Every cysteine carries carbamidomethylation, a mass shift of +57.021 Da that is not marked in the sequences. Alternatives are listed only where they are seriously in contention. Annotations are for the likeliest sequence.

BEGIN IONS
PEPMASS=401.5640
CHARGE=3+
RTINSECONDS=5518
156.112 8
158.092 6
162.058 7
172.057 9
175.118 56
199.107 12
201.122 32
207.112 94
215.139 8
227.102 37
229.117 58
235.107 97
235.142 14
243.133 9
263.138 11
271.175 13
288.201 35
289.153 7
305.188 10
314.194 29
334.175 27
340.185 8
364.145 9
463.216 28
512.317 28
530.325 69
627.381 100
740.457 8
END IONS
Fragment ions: -
Proposed peptide: no reliable match

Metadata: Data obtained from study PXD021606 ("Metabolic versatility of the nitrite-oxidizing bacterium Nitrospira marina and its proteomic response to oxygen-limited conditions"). Sample organism: Nitrospira marina Nb-295. The enzyme used for digestion was trypsin. Instrument used: Q Exactive.